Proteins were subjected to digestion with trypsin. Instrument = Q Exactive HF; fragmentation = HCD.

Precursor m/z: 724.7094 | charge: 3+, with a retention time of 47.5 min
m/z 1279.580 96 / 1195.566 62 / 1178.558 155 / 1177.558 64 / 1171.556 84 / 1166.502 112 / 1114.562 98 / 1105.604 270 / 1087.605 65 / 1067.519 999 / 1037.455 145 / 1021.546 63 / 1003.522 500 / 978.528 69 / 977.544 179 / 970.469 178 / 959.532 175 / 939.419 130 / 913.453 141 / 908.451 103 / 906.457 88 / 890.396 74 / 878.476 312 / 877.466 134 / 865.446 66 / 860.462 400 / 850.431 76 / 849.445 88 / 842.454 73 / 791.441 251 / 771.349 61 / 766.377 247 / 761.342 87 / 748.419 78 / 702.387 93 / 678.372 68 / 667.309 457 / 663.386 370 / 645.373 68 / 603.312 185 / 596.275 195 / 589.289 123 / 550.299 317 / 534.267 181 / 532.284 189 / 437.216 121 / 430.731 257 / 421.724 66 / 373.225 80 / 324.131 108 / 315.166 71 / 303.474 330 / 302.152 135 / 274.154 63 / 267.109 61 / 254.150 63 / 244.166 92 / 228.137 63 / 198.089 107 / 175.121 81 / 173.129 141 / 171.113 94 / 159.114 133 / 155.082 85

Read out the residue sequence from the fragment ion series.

From precursor m/z 724.7094 and charge 3+, the neutral mass comes to 2171.106 Da.

y ions, from the C-terminus, starting at water plus a proton (19.018):
y? 596.275: +577.257 = an unread stretch
y? 667.309: +71.034 = A
y? 766.377: +99.068 = V
y? 913.453: +147.076 = F
y? 970.469: +57.016 = G
y? 1067.519: +97.050 = P
y? 1195.566: +128.047 = Q
From the last y ion to the whole peptide (MH+): 976.55 = an unread stretch

b ions, from the N-terminus, starting at a proton (1.007):
b2 267.109: +266.102 = perhaps E + H (order unknown)
b3 324.131: +57.022 = G
b4 437.216: +113.085 = L/I
b5 550.299: +113.083 = L/I
b6 663.386: +113.087 = L/I
b7 791.441: +128.055 = Q
b8 878.476: +87.035 = S
b9 977.544: +99.068 = V
b10 1105.604: +128.060 = Q

The steps fix <gap 266.102>GLLLQSVQPGFVA<gap 577.257>, where a mass stands for residues that they leave open. Leu and Ile weigh the same, so both are written L.

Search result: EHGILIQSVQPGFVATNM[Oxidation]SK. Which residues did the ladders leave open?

- EH: calculated 266.102, observed 266.102
- TNM[Oxidation]SK: calculated 577.253, observed 577.257
Its calculated mass is 2171.104 Da, and the precursor gives 2171.106.

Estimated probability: 99%
Annotation:
* 155.082 = int. PG
* 171.113 = int. GI
* 228.137 = int. VQ
* 267.109 = b2
* 302.152 = int. PGF
* 315.166 = int. QSV
* 324.131 = b3
* 430.731 = b8-H2O++
* 437.216 = b4
* 532.284 = b5-H2O
* 534.267 = y10++
* 550.299 = b5
* 589.289 = y11-H2O++
* 596.275 = y5
* 603.312 = y6-CH4SO
* 645.373 = b6-H2O
* 663.386 = b6
* 667.309 = y6
* 766.377 = y7
* 791.441 = b7
* 849.445 = y8-CH4SO
* 860.462 = b8-H2O
* 878.476 = b8
* 913.453 = y8
* 959.532 = b9-H2O
* 970.469 = y9
* 977.544 = b9
* 1003.522 = y10-CH4SO
* 1067.519 = y10
* 1087.605 = b10-H2O
* 1105.604 = b10
* 1177.558 = y11-H2O
* 1178.558 = y11-NH3
* 1195.566 = y11